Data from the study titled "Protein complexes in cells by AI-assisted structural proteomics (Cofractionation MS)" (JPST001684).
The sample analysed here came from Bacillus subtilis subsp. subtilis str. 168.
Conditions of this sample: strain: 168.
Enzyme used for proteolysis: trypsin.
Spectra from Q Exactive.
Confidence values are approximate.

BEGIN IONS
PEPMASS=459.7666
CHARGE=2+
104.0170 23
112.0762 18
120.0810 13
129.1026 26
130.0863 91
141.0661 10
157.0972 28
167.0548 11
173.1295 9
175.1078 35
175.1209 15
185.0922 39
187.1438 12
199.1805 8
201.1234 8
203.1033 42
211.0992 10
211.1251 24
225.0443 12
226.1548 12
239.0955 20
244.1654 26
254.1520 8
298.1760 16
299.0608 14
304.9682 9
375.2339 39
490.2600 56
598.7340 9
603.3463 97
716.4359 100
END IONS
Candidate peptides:
1. TTLLDSIR	very strong, 99%
Chemical formula: C39H71N11O14
Calculated monoisotopic mass: 917.5182 Da
Precursor mass error: +0.5 ppm
Bond coverage: 5 of 7
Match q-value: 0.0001
Observed mass: 917.519 Da
Residues whose order the peaks leave open: S6-I7
Annotation:
173.1295 internal-SI-CO
175.1078 a2
175.1209 y1
185.0922 b2-H2O
201.1234 internal-SI
203.1033 b2
298.1760 b3-H2O
375.2339 y3
490.2600 y4
603.3463 y5
716.4359 y6